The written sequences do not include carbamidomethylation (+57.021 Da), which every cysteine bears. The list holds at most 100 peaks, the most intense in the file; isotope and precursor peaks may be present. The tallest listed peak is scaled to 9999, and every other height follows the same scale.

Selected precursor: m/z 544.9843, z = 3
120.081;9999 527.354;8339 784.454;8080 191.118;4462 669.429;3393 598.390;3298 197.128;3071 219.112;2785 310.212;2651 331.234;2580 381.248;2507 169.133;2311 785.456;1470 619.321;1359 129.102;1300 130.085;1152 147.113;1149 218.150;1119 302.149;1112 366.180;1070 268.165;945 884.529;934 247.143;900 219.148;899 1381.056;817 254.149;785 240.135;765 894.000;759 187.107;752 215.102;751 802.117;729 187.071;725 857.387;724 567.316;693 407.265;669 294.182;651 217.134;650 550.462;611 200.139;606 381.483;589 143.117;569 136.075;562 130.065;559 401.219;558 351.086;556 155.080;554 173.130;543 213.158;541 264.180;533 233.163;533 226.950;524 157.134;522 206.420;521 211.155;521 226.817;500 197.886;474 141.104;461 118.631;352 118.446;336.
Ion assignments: 147.113 (y1+ +K), 218.150 (y2+ +A), 331.234 (y3+ +L), 527.354 (y5+ +PV), 264.180 (y5++), 598.390 (y6+ +A), 669.429 (y7+ +A), 784.454 (y8+ +D), 219.112 (b2+ +AF), 366.180 (b3+ +F), 129.102 (y1-H2O+), 130.085 (y1-NH3+), 200.139 (y2-H2O+), 619.321 (b6-H2O+), 191.118 (a2+), 169.133 (internal PV-CO), 187.071 (internal DA), 187.107 (internal VD-CO), 197.128 (internal PV), 213.158 (internal LV), 215.102 (internal VD), 219.148 (internal FV-CO), 240.135 (internal AAP), 247.143 (internal FV), 268.165 (internal APV), 310.212 (internal PVL), 381.248 (internal APVL), 120.081 (imm(F)), 785.456 (y8+ 13C)
Candidates:
1) AFFVATLVDAAPVLAK	0.99
Precursor error: +1.5 ppm
Share of listed intensity explained: 79%
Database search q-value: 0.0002
Observed mass: 1631.931 Da
Order taken from the database: A1-F2, V4-V8, P12-V13

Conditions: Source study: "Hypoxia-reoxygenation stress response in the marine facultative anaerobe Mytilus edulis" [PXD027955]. Sample organism: Mytilus edulis. The sample: material: digestive gland mitochondria; extract: phosphoprotein enrichment; treatment: normoxic control. Digested with trypsin. Source instrument: Q Exactive.